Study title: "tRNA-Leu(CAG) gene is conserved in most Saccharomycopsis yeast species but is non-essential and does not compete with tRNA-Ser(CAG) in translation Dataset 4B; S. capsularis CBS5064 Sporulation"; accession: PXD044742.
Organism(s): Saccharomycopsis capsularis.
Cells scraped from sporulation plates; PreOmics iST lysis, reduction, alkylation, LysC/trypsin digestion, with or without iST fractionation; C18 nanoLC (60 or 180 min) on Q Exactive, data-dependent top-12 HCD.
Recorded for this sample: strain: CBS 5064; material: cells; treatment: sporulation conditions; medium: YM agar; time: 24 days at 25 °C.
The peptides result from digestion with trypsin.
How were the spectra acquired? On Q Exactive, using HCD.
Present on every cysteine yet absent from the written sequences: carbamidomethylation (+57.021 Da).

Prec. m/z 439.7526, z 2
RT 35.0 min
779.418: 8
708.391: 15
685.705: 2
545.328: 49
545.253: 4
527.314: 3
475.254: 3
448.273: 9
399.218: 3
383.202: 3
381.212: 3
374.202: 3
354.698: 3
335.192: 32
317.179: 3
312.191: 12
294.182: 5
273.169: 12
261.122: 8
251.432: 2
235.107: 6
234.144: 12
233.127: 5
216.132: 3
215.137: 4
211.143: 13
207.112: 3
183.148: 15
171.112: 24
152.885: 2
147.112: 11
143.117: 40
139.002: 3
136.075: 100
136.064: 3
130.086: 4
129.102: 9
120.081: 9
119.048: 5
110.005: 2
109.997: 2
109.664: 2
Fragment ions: 147.112 [y1], 234.144 [y2], 335.192 [y3], 448.273 [y4], 545.328 [y5], 273.169 [y5^2], 708.391 [y6], 354.698 [y6^2], 779.418 [y7], 171.112 [b2], 129.102 [y1-H2O], 130.086 [y1-NH3], 216.132 [y2-H2O], 317.179 [y3-H2O], 527.314 [y5-H2O], 381.212 [y7-H2O^2], 143.117 [a2], 183.148 [internal PI-CO], 207.112 [internal AY-CO], 211.143 [internal PI], 215.137 [internal IT], 233.127 [internal YP-CO], 235.107 [internal AY], 261.122 [internal YP], 294.182 [internal PIT-H2O], 312.191 [internal PIT], 475.254 [internal YPIT], 136.075 [Imm-Y]
Top hit: VAYPITSK
P(correct): 99%
Runners-up: none close
Modified residues: none; Matched intensity: 90%; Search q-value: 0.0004; Protein: Endoplasmic reticulum chaperone BIP (DASC09_044940, A0AAV5QRU0)